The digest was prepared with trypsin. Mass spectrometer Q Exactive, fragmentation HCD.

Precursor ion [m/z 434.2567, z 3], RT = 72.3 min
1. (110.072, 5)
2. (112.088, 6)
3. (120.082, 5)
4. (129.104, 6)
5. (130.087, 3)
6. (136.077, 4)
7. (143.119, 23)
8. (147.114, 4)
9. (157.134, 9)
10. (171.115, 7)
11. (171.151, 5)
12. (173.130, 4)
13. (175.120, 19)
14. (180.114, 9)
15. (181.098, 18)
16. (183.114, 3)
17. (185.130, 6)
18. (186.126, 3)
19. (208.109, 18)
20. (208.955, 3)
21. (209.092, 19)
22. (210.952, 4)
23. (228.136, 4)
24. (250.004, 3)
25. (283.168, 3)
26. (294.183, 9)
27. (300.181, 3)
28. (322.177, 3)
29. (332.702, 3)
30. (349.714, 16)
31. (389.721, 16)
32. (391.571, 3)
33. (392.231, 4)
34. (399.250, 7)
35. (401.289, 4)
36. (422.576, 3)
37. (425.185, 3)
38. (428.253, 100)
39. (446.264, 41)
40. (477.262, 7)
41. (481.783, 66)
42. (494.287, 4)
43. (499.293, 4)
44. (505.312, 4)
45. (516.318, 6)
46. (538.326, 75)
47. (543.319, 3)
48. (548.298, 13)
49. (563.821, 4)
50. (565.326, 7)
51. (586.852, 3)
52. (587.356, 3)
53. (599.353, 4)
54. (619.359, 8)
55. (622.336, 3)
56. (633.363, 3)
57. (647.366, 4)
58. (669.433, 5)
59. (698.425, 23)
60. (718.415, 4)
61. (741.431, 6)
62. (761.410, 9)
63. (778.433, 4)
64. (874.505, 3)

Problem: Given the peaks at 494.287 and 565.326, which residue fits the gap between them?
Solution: Peak-to-peak difference 71.039; matches alanine (A), residue mass 71.037.

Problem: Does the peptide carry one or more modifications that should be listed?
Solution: The answer is no.

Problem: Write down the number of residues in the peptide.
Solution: Peptide length = 11 residues.

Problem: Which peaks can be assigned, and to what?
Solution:
| m/z | ion |
|---|---|
| 175.120 | y1 |
| 494.287 | y3 |
| 565.326 | y4 |
| 283.168 | y4^2+ |
| 332.702 | y5^2+ |
| 778.433 | y6 |
| 389.721 | y6^2+ |
| 446.264 | y7^2+ |
| 481.783 | y8^2+ |
| 538.326 | y9^2+ |
| 586.852 | y10^2+ |
| 391.571 | y10^3+ |
| 563.821 | b10^2+ |
| 477.262 | y3-17 |
| 548.298 | y4-17 |
| 647.366 | y5-17 |
| 761.410 | y6-17 |
| 874.505 | y7-17 |
| 208.109 | b2-18 |
| 209.092 | b2-17 |
| 322.177 | b3-17 |
| 392.231 | b4-18 |
| 505.312 | b5-18 |
| 619.359 | b6-18 |
| 428.253 | p-18^3+ |
| 143.119 | int. VA-28 |
| 157.134 | int. LA-28 |
| 171.115 | int. VA |
| 185.130 | int. LA |
| 228.136 | int. LN |
| 112.088 | immonium R-17 |
| 136.077 | immonium Y |
| 587.356 | y10^2+ isotope |

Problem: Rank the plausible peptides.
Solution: QPLALNVAYRR - 0.99